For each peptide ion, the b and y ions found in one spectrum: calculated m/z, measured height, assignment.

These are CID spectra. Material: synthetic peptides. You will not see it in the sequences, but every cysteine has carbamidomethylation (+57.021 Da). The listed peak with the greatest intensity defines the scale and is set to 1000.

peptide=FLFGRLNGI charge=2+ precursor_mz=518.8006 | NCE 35
189.123 <30> = y2
261.160 <320> = b2
303.166 <20> = y3
388.724 <270> = y7++
408.228 <60> = b3
416.250 <20> = y4
424.742 <50> = b7++
445.266 <40> = y8++
453.253 <100> = b8++
465.250 <20> = b4
572.352 <10> = y5
621.351 <30> = b5
629.373 <170> = y6
734.435 <50> = b6
776.441 <1000> = y7
848.478 <70> = b7
889.525 <20> = y8
905.499 <30> = b8

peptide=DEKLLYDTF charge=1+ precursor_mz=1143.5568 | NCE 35
373.172 <60> = b3
486.256 <330> = b4
545.224 <20> = y4
599.340 <600> = b5
658.308 <50> = y5
762.403 <980> = b6
771.392 <130> = y6
877.430 <1000> = b7
899.487 <340> = y7
978.478 <830> = b8
1028.530 <710> = y8

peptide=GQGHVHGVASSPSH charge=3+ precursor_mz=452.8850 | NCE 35
156.077 <106> = y1
186.087 <85> = b2
243.109 <43> = y2
257.616 <43> = y5++
293.135 <21> = y6++
308.651 <170> = b6++
337.162 <149> = b7++
340.162 <106> = y3
342.669 <21> = y7++
371.180 <43> = y8++
380.168 <106> = b4
386.696 <766> = b8++
422.215 <447> = b9++
427.194 <192> = y4
439.709 <277> = y9++
465.731 <106> = b10++
479.236 <21> = b5
489.244 <106> = y10++
509.247 <106> = b11++
514.226 <404> = y5
557.773 <255> = y11++
585.263 <745> = y6
586.284 <1000> = y12++
601.289 <255> = b13++
616.295 <85> = b6
673.316 <43> = b7
684.331 <43> = y7
741.353 <85> = y8
772.385 <43> = b8

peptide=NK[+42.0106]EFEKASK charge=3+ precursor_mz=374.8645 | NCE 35
147.113 <30> = y1
217.142 <120> = y4++
234.145 <60> = y2
281.663 <30> = y5++
285.156 <420> = b2
305.182 <130> = y3
345.658 <10> = b5++
355.198 <700> = y6++
409.706 <10> = b6++
414.198 <60> = b3
419.719 <1000> = y7++
433.277 <40> = y4
445.224 <30> = b7++
488.740 <20> = b8++
504.772 <690> = y8++
561.267 <30> = b4
562.320 <10> = y5
690.309 <30> = b5